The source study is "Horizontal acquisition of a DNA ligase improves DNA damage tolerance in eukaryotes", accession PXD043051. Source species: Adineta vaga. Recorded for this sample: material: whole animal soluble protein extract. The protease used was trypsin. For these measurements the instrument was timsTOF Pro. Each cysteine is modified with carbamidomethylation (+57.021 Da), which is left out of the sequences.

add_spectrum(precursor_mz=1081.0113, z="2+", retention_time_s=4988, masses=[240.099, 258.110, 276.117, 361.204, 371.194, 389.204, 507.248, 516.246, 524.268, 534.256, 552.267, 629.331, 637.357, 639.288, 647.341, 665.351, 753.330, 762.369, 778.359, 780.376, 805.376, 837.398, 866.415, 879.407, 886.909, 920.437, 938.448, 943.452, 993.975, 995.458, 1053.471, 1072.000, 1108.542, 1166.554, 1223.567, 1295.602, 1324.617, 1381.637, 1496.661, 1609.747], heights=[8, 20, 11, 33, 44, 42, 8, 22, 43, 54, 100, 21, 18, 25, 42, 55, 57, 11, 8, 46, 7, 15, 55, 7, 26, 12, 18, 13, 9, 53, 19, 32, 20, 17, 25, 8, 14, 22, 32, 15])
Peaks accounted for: 639.288 -> y4; 753.330 -> y5; 866.415 -> y6; 995.458 -> y7; 1108.542 -> y8; 1223.567 -> y9; 1324.617 -> y10; 1381.637 -> y11; 1496.661 -> y12; 1609.747 -> y13; 805.376 -> y13(2+); 886.909 -> y14(2+); 943.452 -> y15(2+); 993.975 -> y16(2+); 276.117 -> b3; 389.204 -> b4; 552.267 -> b5; 665.351 -> b6; 780.376 -> b7; 837.398 -> b8; 938.448 -> b9; 1053.471 -> b10; 1166.554 -> b11; 1295.602 -> b12; 258.110 -> b3-H2O; 371.194 -> b4-H2O; 534.256 -> b5-H2O; 647.341 -> b6-H2O; 762.369 -> b7-H2O; 920.437 -> b9-H2O; 524.268 -> a5; 637.357 -> a6; 1072.000 -> p-H2O(2+)
Interpretation: SSTIYIDGTDIELNDYWR [almost certain, 99%]
Modified residues: none | Formula: C96H141N23O34 | Theoretical neutral mass: 2160.0011 Da | Error: +3.2 ppm | Intensity explained: 90% | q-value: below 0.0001 | Observed mass: 2160.008 Da | Stretches of unproven order: D15-R18